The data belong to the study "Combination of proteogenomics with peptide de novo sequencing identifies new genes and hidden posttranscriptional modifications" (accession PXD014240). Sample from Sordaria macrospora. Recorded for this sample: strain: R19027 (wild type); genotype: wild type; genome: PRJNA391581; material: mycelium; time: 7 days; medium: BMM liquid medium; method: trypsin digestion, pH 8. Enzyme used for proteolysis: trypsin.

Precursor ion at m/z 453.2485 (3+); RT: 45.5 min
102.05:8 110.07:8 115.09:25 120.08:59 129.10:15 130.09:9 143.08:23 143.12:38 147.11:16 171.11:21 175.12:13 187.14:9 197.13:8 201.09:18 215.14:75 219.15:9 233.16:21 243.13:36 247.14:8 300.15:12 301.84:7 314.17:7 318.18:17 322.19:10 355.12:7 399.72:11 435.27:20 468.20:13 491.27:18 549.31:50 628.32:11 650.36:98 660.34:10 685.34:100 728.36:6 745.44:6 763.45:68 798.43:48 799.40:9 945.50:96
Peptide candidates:
* LEAVFLGHC(cam)IAK (99%)
Mass error: +0.9 ppm; Intensity explained: 63%; Bonds covered: 8 of 11; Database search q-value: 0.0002; Residues the ladder does not order: L1-E2, C9-A11
Fragment ions:
| m/z | ion |
|---|---|
| 110.07 | immonium H |
| 120.08 | immonium F |
| 129.10 | y1-H2O |
| 130.09 | y1-NH3 |
| 143.12 | AV-CO internal |
| 147.11 | y1 |
| 171.11 | AV internal |
| 201.09 | EA internal |
| 215.14 | a2 |
| 219.15 | VF-CO internal |
| 243.13 | b2 |
| 247.14 | VF internal |
| 300.15 | EAV internal |
| 314.17 | b3 |
| 318.18 | AVF internal |
| 355.12 | GHC(cam) internal |
| 399.72 | y7²⁺ |
| 468.20 | LGHC(cam) internal |
| 491.27 | y4 |
| 628.32 | y5 |
| 685.34 | y6 |
| 798.43 | y7 |
| 945.50 | y8 |